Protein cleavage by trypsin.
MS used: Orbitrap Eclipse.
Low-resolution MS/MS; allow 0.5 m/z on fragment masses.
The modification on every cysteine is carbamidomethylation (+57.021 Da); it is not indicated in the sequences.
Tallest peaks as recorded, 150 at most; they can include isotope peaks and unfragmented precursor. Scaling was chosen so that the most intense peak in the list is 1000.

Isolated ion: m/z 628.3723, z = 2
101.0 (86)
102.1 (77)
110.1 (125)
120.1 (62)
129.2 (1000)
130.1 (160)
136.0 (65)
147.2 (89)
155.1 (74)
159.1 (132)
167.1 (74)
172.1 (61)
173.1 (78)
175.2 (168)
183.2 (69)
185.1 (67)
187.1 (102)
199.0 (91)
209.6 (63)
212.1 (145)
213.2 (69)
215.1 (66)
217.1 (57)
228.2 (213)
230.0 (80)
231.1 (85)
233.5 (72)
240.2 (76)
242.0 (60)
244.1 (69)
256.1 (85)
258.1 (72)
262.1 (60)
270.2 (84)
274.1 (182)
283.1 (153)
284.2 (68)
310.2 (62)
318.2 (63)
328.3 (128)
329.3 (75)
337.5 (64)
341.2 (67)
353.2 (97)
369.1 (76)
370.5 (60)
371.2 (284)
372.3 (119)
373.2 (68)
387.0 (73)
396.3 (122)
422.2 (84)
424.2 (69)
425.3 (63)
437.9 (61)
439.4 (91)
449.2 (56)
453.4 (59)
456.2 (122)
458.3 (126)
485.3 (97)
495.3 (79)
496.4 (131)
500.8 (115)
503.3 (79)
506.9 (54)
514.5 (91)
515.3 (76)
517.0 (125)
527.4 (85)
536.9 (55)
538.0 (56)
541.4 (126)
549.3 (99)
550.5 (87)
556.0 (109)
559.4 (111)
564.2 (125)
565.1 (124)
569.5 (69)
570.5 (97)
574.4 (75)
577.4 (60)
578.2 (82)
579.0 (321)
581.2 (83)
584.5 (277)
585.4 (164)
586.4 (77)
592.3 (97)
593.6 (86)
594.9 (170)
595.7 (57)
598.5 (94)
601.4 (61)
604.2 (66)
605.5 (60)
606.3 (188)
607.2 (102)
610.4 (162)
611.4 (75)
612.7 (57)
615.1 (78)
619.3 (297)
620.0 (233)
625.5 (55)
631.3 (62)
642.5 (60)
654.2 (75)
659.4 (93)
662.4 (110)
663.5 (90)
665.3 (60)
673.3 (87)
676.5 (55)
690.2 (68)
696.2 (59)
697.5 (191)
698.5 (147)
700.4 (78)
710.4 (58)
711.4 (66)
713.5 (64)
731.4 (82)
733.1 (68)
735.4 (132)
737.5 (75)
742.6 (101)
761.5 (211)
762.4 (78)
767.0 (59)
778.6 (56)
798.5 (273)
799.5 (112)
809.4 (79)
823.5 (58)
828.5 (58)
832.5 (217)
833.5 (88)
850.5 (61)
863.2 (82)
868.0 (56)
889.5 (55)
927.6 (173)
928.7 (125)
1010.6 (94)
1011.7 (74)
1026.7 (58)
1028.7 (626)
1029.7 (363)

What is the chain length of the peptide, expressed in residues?
Its length is 12 residues.

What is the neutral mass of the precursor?
It comes to 1254.730 Da, via (m/z − 1.00728) × 2.

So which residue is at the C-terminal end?
Arginine [R].

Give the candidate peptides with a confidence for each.
* VKTETLGAPALR 99%

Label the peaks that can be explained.
1028.7: y10; 1029.7: y10 iso1; 579.0: y11++; 619.3: parent-H2O++; 584.5: y6; 798.5: y8; 228.2: b2; 697.5: y7; 927.6: y9; 175.2: y1; 541.4: b5-H2O or b11++; 458.3: b4; 928.7: y9 iso1; 456.2: y4; 799.5: y8 iso1; 559.4: b5; 1010.6: y10-H2O; 527.4: y5; 270.2: y2-H2O; 329.3: b3; 1011.7: y10-H2O iso1; 341.2: y3-H2O; 711.4: b7-H2O

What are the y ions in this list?
y1, y4, y5, y6, y7, y8, y9, y10 and y11.

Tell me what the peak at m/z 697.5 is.
The peak at m/z 697.5 is the ion y7, which here means the last 7 residues (LGAPALR), charge 1+.

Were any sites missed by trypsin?
Cleavage did not occur after K2; the total is 1.